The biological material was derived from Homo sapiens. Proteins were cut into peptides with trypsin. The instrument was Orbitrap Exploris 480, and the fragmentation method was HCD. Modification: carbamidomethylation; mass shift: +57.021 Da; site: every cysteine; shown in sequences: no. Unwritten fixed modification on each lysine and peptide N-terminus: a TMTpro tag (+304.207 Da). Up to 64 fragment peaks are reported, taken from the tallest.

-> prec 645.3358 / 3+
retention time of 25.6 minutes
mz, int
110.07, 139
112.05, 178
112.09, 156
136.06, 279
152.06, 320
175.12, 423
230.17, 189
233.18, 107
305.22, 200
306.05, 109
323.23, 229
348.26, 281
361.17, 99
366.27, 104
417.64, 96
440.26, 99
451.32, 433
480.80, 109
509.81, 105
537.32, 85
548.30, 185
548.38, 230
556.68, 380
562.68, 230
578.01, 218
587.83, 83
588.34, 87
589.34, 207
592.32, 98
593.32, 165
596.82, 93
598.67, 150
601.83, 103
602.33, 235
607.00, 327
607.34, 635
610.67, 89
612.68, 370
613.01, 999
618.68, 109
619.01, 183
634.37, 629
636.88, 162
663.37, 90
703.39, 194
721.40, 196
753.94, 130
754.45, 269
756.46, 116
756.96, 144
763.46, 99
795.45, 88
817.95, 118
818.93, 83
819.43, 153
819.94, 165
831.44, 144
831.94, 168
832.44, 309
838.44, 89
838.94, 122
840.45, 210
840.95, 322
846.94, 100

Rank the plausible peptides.
SNSLRRDS(+79.97)PPPPAR 0.95

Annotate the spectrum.
ion	m/z
y1	175.12
y4	440.26
y5	537.32
y6	634.37
b3	593.32
b6^2	509.81
y7-98	703.39
b8-98^2	601.83
precursor-98^3	612.68
R-17 immonium	112.09
intact tag	305.22

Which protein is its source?
Serine/threonine-protein kinase PAK 4 (PAK4, O96013), residues 97 to 110.

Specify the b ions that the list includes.
b3 and b6.

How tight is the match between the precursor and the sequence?
Expected m/z 645.3358; deviation 0.0 ppm.

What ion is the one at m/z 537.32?
That's y5 at m/z 537.32, in other words the last 5 residues (PPPAR), charge 1+.